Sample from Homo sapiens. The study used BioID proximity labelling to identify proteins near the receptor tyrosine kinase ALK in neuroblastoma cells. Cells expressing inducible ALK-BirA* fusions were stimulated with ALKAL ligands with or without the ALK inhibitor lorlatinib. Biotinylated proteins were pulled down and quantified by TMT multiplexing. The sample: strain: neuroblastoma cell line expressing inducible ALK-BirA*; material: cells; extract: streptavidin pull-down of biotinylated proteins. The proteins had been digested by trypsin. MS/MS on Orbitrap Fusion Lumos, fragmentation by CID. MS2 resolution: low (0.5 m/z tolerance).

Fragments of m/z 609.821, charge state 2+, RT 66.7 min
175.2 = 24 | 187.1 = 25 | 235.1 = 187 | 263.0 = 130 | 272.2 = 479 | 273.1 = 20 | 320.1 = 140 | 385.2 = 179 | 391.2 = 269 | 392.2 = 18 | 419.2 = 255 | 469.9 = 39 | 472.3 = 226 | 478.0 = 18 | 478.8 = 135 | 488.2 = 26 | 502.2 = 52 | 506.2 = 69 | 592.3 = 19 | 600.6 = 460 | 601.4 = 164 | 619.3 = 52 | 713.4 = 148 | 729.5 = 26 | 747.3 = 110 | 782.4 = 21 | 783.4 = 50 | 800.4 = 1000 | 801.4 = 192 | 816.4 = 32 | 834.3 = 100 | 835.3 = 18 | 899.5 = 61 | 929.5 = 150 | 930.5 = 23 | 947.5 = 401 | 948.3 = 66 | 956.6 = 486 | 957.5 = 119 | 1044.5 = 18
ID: C[+45.9877]IGVSLQSLPR
Conf.: 0.99
Calculated monoisotopic mass: 1217.6260 Da
Matched intensity: 94%
Bonds covered: 9 of 10
Measured neutral mass: 1217.627 Da
Fragment matches: 175.2 = y1, 235.1 = a2, 263.0 = b2, 272.2 = y2, 320.1 = b3, 385.2 = y3, 391.2 = a4, 419.2 = b4, 469.9 = y9-H2O 2+, 472.3 = y4, 478.8 = y9 2+, 488.2 = b5-H2O, 506.2 = b5, 600.6 = prec-H2O 2+, 619.3 = b6, 713.4 = y6, 729.5 = b7-H2O, 747.3 = b7, 782.4 = y7-H2O, 783.4 = y7-NH3, 800.4 = y7, 801.4 = y7 isotope, 816.4 = b8-H2O, 834.3 = b8, 835.3 = b8 isotope, 899.5 = y8, 929.5 = b9-H2O, 947.5 = b9, 948.3 = b9 isotope, 956.6 = y9, 957.5 = y9 isotope, 1044.5 = b10